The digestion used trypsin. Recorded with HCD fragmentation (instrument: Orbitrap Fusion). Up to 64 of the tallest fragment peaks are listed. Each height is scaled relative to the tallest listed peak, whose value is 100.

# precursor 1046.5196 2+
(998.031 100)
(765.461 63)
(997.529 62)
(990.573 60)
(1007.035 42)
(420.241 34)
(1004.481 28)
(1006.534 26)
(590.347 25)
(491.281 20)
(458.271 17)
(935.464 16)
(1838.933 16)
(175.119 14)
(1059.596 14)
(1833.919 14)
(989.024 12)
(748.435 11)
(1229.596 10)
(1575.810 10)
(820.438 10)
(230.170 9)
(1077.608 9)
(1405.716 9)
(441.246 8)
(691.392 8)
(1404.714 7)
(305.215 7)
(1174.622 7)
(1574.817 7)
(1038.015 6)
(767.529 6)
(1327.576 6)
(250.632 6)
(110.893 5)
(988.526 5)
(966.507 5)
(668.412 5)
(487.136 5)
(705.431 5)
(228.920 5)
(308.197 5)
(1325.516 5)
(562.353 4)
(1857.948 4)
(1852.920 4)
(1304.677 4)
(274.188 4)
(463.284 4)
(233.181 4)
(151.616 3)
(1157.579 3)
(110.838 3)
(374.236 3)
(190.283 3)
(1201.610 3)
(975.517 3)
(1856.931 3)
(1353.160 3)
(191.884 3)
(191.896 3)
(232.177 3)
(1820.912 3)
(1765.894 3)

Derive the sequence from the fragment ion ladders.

The 2+ precursor at m/z 1046.5196 corresponds to a neutral mass of 2091.025 Da.

y ladder, read from the C-terminal end, beginning with water plus a proton (19.018):
y1 175.119: +156.101 = R
y2 274.188: +99.069 = V
y4 458.271: +184.083 = possibly P + S
y6 668.412: +210.141 = possibly L/I + P
y7 765.461: +97.049 = P
y9 990.573: +225.112 = possibly P + Q
y10 1157.579: +167.006 = S(+79.97)
MH+ exceeds the last y ion by 934.45, corresponding to an unassigned stretch

From the N-terminus, the b series, with one proton (1.007) as its origin:
b1 420.241: +419.234 = D with the terminal +304.21
b2 491.281: +71.040 = A
b3 590.347: +99.066 = V
b4 691.392: +101.045 = T
b5 820.438: +129.046 = E
b6 935.464: +115.026 = D
b(n) 1327.576: +392.112 = an unassigned stretch

These steps get as far as [+304.2071]-DAVTEDS[+79.9663]<225.112>P<210.141><184.083>VR, leaving the gaps open.

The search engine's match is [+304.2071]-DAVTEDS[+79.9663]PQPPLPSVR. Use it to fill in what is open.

Gap 225.112 -> PQ (225.111)
Gap 210.141 -> PL (210.137)
Gap 184.083 -> PS (184.085)
Its calculated mass is 2091.021 Da, and the precursor gives 2091.025.

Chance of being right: 99%
Ion assignments:
998.03: p-H3PO4++ M+1
765.46: y7
997.53: p-H3PO4++
990.57: y9
420.24: b1
1004.48: b7-H3PO4
590.35: b3
491.28: b2
458.27: y4
935.46: b6
175.12: y1
1059.60: y10-H3PO4
748.44: y7-NH3
1229.60: b9-H3PO4
1575.81: y15-H3PO4 M+1
820.44: b5
1405.72: y13-H3PO4 M+1
441.25: y4-NH3
691.39: b4
1404.71: y13-H3PO4
305.22: tag ion
1174.62: y11-H3PO4
1574.82: y15-H3PO4
1327.58: b9
668.41: y6
308.20: internal PPL
562.35: a3
274.19: y2
463.28: a2
1157.58: y10